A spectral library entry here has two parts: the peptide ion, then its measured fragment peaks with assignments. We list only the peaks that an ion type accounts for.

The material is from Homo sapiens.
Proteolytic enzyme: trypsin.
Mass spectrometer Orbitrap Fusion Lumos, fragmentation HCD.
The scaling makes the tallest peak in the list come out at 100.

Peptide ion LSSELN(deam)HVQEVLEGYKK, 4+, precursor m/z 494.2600
-----
129.102 | 63 y1-H2O
136.075 | 33 immonium Y
147.112 | 22 y1
173.128 | 83 a2
183.113 | 13 b2-H2O
201.123 | 47 b2
275.207 | 28 y2
303.666 | 15 y5-H2O^2
366.178 | 13 internal-LN(deam)H
591.975 | 17 y15^3
606.325 | 22 y5-H2O
624.336 | 79 y5
665.362 | 24 y11^2
665.865 | 30 y11^2 isotope
722.877 | 30 y12^2
737.420 | 100 y6
770.909 | 12 y13-NH3^2
771.410 | 13 y13-NH3^2 isotope
779.417 | 43 y13^2
779.919 | 66 y13^2 isotope
835.431 | 25 y14-NH3^2
836.483 | 23 y7
843.940 | 40 y14^2
844.440 | 54 y14^2 isotope
887.457 | 17 y15^2
887.957 | 21 y15^2 isotope
965.530 | 24 y8
1093.588 | 27 y9
1192.660 | 14 y10
-----
Probability: 0.98

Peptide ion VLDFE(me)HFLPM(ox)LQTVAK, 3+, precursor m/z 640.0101
-----
110.071 | 11 immonium H
120.081 | 20 immonium F
129.102 | 7 y1-H2O
147.113 | 12 y1
185.164 | 100 a2
213.160 | 26 b2
218.149 | 15 y2
229.119 | 7 internal-LD
245.097 | 7 internal-PM(ox)
285.134 | 8 internal-HF
317.217 | 7 y3
328.187 | 9 b3
418.267 | 10 y4
420.254 | 7 y8-CH4SO^2
428.192 | 10 internal-FE(me)H
452.252 | 42 y8^2
486.239 | 10 internal-PM(ox)LQ
543.221 | 22 internal-DFE(me)H
546.330 | 6 y5
618.857 | 8 y11-CH4SO^2
650.860 | 25 y11^2
659.411 | 12 y6
722.384 | 6 y12^2
755.372 | 8 b6
795.926 | 9 y13^2
806.443 | 12 y7
821.439 | 24 y14-CH4SO^2
839.500 | 41 y8-CH4SO
853.438 | 48 y14^2
877.981 | 23 y15-CH4SO^2
902.446 | 20 b7
903.495 | 80 y8
909.976 | 31 y15^2
952.585 | 16 y9-CH4SO
1015.531 | 18 b8
1016.565 | 20 y9
1099.645 | 13 y10-CH4SO
1163.652 | 19 y10
-----
Probability: 0.90